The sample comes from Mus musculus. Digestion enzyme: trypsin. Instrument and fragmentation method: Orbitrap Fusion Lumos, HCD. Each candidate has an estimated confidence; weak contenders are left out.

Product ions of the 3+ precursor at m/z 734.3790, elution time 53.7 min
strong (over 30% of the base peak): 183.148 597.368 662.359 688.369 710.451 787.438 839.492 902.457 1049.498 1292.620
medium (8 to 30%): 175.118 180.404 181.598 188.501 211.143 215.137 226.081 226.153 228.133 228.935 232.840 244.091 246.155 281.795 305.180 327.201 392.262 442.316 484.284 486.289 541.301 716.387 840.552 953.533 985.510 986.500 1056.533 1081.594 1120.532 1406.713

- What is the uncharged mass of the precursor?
  It is 2200.115 Da, since (m/z − 1.00728) × 3 gives that value.

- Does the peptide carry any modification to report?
  Yes (oxidation on M11).

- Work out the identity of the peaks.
  y1 at 175.118 | int(EN-H2O) at 226.081 | int(EN) at 244.091 | y2 at 246.155 | b4 at 484.284 | b9^2 at 541.301 | b5 at 597.368 | y6 at 688.369 | b6 at 710.451 | y7 at 787.438 | b7 at 839.492 | y8 at 902.457 | b8 at 953.533 | y9 at 1049.498 | y10-CH4SO at 1056.533 | b9 at 1081.594 | y10 at 1120.532

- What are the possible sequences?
  IRVDILENQAM[Oxidation]DVSNQLAR 99%

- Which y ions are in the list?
  y1, y2, y6, y7, y8, y9 and y10.

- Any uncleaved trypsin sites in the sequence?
  No cut occurred after R2, so the count is 1.

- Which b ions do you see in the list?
  b4, b5, b6, b7, b8 and b9.

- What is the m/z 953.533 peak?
  The m/z 953.533 peak is b8, meaning the first 8 residues (IRVDILEN), charge 1+.